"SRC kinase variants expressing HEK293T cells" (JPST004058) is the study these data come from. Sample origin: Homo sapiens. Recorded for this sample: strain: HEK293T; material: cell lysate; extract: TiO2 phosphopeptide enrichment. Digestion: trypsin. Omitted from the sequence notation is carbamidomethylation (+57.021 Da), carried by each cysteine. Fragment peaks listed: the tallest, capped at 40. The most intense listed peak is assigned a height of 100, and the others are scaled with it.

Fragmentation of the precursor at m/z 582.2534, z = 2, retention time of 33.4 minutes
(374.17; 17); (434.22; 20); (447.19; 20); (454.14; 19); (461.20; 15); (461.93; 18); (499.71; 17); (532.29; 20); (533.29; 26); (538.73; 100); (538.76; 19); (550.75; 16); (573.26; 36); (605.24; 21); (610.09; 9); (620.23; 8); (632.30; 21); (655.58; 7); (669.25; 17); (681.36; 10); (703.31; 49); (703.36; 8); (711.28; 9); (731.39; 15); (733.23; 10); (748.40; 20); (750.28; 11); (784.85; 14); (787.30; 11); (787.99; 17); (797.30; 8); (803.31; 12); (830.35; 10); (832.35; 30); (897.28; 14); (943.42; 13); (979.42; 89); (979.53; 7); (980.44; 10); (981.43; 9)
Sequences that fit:
- SPFEVY[Phospho]VDK (99%)
Modified residues: phosphorylation on Y6
Formula: C51H75N10O19P
Calculated monoisotopic mass: 1162.4948 Da
Precursor mass error: -2.2 ppm
Explained intensity: 43%
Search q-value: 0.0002
Organism: Homo sapiens
Precursor neutral mass: 1162.492 Da
Residues the ladder does not order: V5-Y6, V7-K9
Marked peaks:
374.17: internal-PFE
461.20: b4
538.73: y8²⁺
573.26: parent-H2O²⁺
703.31: y5
803.31: b6
832.35: y6
979.42: y7